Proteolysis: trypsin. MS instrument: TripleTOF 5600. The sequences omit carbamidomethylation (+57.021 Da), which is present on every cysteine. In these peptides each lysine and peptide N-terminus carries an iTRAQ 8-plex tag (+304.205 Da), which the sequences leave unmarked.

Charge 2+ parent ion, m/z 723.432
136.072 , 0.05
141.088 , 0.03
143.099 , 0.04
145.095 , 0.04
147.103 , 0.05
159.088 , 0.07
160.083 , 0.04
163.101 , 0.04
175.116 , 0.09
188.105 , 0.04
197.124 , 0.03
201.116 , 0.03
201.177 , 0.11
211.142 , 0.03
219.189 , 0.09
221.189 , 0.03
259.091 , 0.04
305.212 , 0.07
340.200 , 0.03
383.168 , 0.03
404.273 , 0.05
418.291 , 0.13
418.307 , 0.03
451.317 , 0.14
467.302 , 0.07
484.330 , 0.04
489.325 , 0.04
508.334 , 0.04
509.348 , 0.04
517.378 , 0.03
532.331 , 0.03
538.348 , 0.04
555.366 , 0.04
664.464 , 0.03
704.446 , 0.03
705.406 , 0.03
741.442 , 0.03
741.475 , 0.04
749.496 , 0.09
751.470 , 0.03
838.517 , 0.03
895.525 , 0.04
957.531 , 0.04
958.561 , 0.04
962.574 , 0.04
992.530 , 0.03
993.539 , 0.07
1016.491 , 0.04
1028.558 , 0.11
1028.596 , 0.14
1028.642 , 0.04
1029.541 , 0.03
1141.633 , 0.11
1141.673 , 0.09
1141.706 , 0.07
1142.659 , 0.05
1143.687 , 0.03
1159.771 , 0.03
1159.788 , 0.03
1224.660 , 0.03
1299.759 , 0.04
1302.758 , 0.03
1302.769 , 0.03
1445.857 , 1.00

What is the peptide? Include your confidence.
IASEWAPVIR
Match confidence: 0.99

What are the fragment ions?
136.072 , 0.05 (n/a)
141.088 , 0.03 (n/a)
143.099 , 0.04 (n/a)
145.095 , 0.04 (n/a)
147.103 , 0.05 (n/a)
159.088 , 0.07 (n/a)
160.083 , 0.04 (n/a)
163.101 , 0.04 (n/a)
175.116 , 0.09 (y(1))
188.105 , 0.04 (n/a)
197.124 , 0.03 (n/a)
201.116 , 0.03 (n/a)
201.177 , 0.11 (n/a)
211.142 , 0.03 (n/a)
219.189 , 0.09 (n/a)
221.189 , 0.03 (n/a)
259.091 , 0.04 (n/a)
305.212 , 0.07 (cleaved tag)
340.200 , 0.03 (n/a)
383.168 , 0.03 (n/a)
404.273 , 0.05 (n/a)
418.291 , 0.13 (b(1))
418.307 , 0.03 (n/a)
451.317 , 0.14 (n/a)
467.302 , 0.07 (y(4)-NH3)
484.330 , 0.04 (y(4))
489.325 , 0.04 (b(2))
508.334 , 0.04 (n/a)
509.348 , 0.04 (n/a)
517.378 , 0.03 (n/a)
532.331 , 0.03 (n/a)
538.348 , 0.04 (n/a)
555.366 , 0.04 (y(5))
664.464 , 0.03 (n/a)
704.446 , 0.03 (n/a)
705.406 , 0.03 (b(4))
741.442 , 0.03 (y(6))
741.475 , 0.04 (n/a)
749.496 , 0.09 (n/a)
751.470 , 0.03 (n/a)
838.517 , 0.03 (n/a)
895.525 , 0.04 (n/a)
957.531 , 0.04 (y(8))
958.561 , 0.04 (n/a)
962.574 , 0.04 (n/a)
992.530 , 0.03 (n/a)
993.539 , 0.07 (n/a)
1016.491 , 0.04 (n/a)
1028.558 , 0.11 (y(9))
1028.596 , 0.14 (n/a)
1028.642 , 0.04 (n/a)
1029.541 , 0.03 (n/a)
1141.633 , 0.11 (n/a)
1141.673 , 0.09 (n/a)
1141.706 , 0.07 (n/a)
1142.659 , 0.05 (n/a)
1143.687 , 0.03 (n/a)
1159.771 , 0.03 (n/a)
1159.788 , 0.03 (n/a)
1224.660 , 0.03 (n/a)
1299.759 , 0.04 (n/a)
1302.758 , 0.03 (n/a)
1302.769 , 0.03 (n/a)
1445.857 , 1.00 (n/a)

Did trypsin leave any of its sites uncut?
Zero missed sites.

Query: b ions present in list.
b1, b2 and b4.